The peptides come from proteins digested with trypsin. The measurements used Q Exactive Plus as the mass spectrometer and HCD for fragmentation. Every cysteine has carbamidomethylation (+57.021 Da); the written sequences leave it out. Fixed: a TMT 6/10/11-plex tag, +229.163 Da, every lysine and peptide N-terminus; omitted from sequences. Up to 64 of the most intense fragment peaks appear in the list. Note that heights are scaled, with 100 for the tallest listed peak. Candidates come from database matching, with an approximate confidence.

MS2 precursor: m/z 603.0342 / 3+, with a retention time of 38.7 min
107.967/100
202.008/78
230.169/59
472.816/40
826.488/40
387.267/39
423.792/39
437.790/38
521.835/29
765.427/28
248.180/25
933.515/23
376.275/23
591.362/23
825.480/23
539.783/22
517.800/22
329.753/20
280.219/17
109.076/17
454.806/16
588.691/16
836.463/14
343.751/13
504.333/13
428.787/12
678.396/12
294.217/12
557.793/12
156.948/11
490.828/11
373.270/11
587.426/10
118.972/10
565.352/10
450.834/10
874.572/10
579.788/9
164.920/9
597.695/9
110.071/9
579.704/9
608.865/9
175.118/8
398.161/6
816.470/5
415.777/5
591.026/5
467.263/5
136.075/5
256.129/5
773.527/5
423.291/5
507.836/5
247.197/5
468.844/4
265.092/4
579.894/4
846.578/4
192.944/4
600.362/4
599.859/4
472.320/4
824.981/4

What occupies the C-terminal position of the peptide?
Lysine, K.

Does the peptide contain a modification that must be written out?
No, none.

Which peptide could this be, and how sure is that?
KVSTPASSSQK
Estimated confidence: confident, 99%
Not ruled out: none in contention

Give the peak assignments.
| m/z | ion |
|---|---|
| 376.28 | y1 |
| 504.33 | y2 |
| 591.36 | y3 |
| 678.40 | y4 |
| 765.43 | y5 |
| 836.46 | y6 |
| 933.52 | y7 |
| 467.26 | y7++ |
| 587.43 | b1 |
| 294.22 | b1++ |
| 343.75 | b2++ |
| 773.53 | b3 |
| 387.27 | b3++ |
| 874.57 | b4 |
| 437.79 | b4++ |
| 521.84 | b6++ |
| 565.35 | b7++ |
| 608.87 | b8++ |
| 428.79 | b4-H2O++ |
| 599.86 | b8-H2O++ |
| 846.58 | a4 |
| 256.13 | internal PAS |
| 230.17 | cleaved tag |
| 600.36 | b8-H2O++ isotope |

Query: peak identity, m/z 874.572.
Peak at m/z 874.572, assigned b4: the first 4 residues (KVST), charge 1+.

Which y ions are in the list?
y1, y2, y3, y4, y5, y6 and y7.